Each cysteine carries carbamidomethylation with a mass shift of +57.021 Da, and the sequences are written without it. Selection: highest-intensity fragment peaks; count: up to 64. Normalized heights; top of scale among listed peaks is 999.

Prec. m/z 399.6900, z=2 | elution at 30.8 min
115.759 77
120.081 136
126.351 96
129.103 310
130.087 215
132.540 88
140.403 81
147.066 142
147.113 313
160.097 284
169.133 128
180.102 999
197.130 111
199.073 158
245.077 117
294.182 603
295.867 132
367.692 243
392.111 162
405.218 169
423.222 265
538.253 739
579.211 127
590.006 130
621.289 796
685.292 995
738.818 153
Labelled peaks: 147.113 = y1 | 294.182 = y2 | 423.222 = y3 | 538.253 = y4 | 685.292 = y5 | 129.103 = y1-H2O | 130.087 = y1-NH3 | 405.218 = y3-H2O | 621.289 = y5-CH4SO | 197.130 = b2-CH4SO | 367.692 = p-CH4SO++ | 245.077 = internal DE | 392.111 = internal M(+15.99)DE | 120.081 = imm(F)
Ranking:
- LM(+15.99)DEFK (low)
- IM(+15.99)DEFK (low)
These differ only by I and L, which have the same mass.

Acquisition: The origin of the sample is Homo sapiens. Digestion enzyme: trypsin. Fragmentation method: HCD.